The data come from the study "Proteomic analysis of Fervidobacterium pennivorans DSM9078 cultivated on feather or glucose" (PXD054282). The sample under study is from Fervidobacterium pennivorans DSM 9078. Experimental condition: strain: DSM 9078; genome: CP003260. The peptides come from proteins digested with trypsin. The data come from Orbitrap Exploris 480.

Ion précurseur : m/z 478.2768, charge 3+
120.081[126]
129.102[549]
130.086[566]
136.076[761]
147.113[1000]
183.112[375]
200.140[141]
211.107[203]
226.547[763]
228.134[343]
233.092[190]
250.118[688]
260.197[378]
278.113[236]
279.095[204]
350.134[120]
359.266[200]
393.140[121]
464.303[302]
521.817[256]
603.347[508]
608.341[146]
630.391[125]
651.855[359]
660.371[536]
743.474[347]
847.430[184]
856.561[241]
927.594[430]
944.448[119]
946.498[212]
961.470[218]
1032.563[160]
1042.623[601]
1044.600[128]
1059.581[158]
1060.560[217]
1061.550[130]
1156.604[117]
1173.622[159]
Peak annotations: {"y1-H2O": 129.102, "y1-NH3": 130.086, "Y immonium": 136.076, "y1": 147.113, "a2": 200.140, "b2-NH3": 211.107, "b2": 228.134, "internal-NY-CO": 250.118, "y2": 260.197, "internal-NY": 278.113, "internal-YD": 279.095, "internal-YDA": 350.134, "y3": 359.266, "internal-NYD": 393.140, "y8++": 464.303, "y9++": 521.817, "y10++": 603.347, "y5": 630.391, "y11-NH3++": 651.855, "y11++": 660.371, "y6": 743.474, "y7": 856.561, "y8": 927.594, "y9": 1042.623, "b10-NH3": 1156.604, "b10": 1173.622}
Matches:
  INYDALIRDVLK, probability 0.99
Calculated mass: 1431.8086 Da; Precursor mass error: +0.0 ppm; Bond coverage: 10 of 11; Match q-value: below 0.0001; Protein match: ABC-type dipeptide transport system, periplasmic component (Ferpe_0761, H9UBI5); Species: Fervidobacterium pennivorans; Cleavage: one end was not made by the enzyme